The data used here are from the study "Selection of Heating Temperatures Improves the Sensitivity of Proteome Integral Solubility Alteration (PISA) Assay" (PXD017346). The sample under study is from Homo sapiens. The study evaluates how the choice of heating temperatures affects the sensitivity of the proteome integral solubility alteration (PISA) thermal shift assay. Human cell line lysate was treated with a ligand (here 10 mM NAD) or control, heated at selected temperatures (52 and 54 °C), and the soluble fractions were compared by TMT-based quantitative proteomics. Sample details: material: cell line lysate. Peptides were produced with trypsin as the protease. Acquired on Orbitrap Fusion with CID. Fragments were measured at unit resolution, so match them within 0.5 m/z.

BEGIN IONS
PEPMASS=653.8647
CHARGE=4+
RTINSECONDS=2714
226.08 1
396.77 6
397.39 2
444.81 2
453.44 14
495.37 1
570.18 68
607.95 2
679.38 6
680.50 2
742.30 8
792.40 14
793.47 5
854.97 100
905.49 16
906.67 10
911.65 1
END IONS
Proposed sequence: (tmt)-TSFNLLPQPSSIVLEEDHK(tmt)
ID confidence: 60%
Could also be: none found
Fragment ions: 396.77 = b(5)++, 453.44 = b(6)++, 570.18 = y(13)+++, 607.95 = y(14)+++, 679.38 = b(4)+, 680.50 = b(4)+ M+1, 742.30 = y(11)++, 792.40 = b(5)+, 793.47 = b(5)+ M+1, 905.49 = b(6)+, 906.67 = b(6)+ M+1